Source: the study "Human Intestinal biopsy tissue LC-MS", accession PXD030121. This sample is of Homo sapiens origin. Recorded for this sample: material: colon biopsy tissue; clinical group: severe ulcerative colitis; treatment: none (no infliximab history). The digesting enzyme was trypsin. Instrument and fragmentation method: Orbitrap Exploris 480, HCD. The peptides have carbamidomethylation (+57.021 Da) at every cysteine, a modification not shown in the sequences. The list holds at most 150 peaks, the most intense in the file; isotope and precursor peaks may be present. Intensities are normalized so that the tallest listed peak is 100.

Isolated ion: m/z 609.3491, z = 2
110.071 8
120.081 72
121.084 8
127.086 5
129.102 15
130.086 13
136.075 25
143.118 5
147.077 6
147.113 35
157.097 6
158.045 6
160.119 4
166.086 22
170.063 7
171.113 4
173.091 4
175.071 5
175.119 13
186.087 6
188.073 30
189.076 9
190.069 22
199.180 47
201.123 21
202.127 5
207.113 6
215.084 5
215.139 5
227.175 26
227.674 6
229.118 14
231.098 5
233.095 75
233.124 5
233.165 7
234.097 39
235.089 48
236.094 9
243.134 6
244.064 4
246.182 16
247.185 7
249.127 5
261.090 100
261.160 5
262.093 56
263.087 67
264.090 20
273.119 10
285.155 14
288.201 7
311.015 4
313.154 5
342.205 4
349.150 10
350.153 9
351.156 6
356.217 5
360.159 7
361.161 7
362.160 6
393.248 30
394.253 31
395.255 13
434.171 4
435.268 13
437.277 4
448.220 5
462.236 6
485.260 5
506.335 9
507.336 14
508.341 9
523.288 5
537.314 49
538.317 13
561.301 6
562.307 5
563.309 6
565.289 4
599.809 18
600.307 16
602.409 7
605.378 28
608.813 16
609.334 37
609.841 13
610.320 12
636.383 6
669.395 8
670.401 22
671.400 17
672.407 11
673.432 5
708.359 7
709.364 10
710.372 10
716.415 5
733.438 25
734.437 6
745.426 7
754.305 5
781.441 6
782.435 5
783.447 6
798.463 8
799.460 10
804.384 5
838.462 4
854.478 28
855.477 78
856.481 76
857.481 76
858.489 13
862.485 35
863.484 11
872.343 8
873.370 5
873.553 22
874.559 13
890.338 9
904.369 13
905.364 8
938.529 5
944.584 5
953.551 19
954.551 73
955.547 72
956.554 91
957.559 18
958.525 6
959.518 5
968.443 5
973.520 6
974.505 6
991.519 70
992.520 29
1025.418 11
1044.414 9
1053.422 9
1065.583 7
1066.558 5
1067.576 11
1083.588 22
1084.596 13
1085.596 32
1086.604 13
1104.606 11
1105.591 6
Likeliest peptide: LLEEQGIFLR (very high)
Chemical formula: C56H92N14O16
Precursor error: +1.7 ppm
Share of listed intensity explained: 17%
Protein: E3 ubiquitin-protein ligase UBR4 (UBR4, Q5T4S7)
Organism: Homo sapiens
Precursor neutral mass: 1216.684 Da
Residues whose order the peaks leave open: G6-I7
Assigned peaks: 120.081 Imm-F | 121.084 Imm-F isotope | 175.119 y1 | 199.180 a2 | 227.175 b2 | 288.201 y2 | 356.217 b3 | 435.268 y3 | 485.260 b4 | 605.378 y5 | 716.415 y6-NH3 | 733.438 y6 | 734.437 y6 isotope | 862.485 y7 | 863.484 y7 isotope | 973.520 y8-H2O | 974.505 y8-NH3 | 991.519 y8 | 992.520 y8 isotope | 1104.606 y9